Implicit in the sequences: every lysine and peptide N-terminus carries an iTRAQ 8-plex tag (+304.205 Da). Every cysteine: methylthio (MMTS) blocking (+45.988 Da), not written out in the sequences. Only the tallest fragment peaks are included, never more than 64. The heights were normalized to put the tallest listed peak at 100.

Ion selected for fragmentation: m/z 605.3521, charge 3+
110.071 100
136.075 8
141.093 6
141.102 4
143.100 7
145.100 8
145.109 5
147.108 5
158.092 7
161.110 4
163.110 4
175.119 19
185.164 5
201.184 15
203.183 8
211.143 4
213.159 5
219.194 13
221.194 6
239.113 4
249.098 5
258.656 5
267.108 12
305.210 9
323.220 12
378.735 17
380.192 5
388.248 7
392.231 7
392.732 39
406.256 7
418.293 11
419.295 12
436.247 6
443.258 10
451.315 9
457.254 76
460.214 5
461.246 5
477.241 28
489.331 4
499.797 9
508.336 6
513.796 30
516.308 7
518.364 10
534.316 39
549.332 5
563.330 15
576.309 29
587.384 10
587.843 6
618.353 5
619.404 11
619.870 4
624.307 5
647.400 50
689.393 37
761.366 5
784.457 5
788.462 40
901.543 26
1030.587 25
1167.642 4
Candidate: TQIHEIVLVGGSTR
P(correct): 0.99
Molecular formula: C72[13C]7H136N23[15N]O24 | Error: -1.1 ppm | Explained intensity: 71% | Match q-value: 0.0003 | Neutral mass: 1813.034 Da | Order taken from the database: G10-T13
Peak identities: imm(H) 110.07 | y1-NH3 158.09 | y1 175.12 | internal IV-CO 185.16 | internal IV 213.16 | internal HE-CO 239.11 | internal HE-H2O 249.10 | internal HE 267.11 | intact tag 305.21 | internal IHE 380.19 | b4++ 392.73 | b1 406.26 | b5++ 457.25 | y5-NH3 460.21 | y5 477.24 | b6++ 513.80 | b2-H2O 516.31 | b2 534.32 | b7++ 563.33 | y6 576.31 | a3 619.40 | b8++ 619.87 | b3 647.40 | y7 689.39 | b4 784.46 | y8 788.46 | y9 901.54 | y10 1030.59 | y11 1167.64

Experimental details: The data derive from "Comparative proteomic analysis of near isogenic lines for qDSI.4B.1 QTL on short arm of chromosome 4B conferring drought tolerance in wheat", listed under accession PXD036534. The origin of the sample is Triticum aestivum. Experimental condition: strain: near-isogenic line pair qDSI.4B.1-8; material: flag leaf; time: 7 days after anthesis; fraction: 8. The enzyme used for digestion was trypsin. Spectra from Q Exactive HF.